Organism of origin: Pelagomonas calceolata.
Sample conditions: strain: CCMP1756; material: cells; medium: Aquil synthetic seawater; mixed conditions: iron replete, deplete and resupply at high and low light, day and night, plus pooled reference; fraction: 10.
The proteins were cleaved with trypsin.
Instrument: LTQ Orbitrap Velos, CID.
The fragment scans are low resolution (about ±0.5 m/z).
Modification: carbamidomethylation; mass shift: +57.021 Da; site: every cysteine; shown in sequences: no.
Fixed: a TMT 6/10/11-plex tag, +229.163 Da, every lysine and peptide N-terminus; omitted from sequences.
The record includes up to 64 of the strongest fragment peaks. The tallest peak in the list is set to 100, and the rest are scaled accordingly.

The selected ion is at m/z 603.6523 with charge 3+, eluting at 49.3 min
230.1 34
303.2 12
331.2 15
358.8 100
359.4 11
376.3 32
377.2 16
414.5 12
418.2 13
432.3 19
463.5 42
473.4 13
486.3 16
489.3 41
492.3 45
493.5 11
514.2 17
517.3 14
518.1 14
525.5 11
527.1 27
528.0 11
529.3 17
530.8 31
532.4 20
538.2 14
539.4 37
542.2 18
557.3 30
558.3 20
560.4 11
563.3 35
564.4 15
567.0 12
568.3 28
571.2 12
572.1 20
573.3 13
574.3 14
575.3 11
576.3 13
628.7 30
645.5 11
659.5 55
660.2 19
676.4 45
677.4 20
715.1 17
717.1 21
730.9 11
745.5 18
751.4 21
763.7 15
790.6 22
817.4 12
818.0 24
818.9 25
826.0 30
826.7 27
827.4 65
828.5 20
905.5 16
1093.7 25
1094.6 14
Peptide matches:
#1 FDALSTGGDAAAATRR - very strong
Precursor mass error: -1.6 ppm | Share of listed intensity explained: 35% | Bond coverage: 11 of 15 | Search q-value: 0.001 | Species: Pelagomonas calceolata | Stretches of unproven order: S5-T6, G7-D9
Fragment ions:
y2 331.2
y7++ 358.8
y3 432.3
y10++ 473.4
y4-NH3 486.3
b2 492.3
b2 isotope 493.5
b3 563.3
b3 isotope 564.4
y5 574.3
y6 645.5
y14++ 659.5
b4 676.4
b4 isotope 677.4
y15++ 717.1
b5-H2O 745.5
b15++ 818.0
b9 1093.7
b9 isotope 1094.6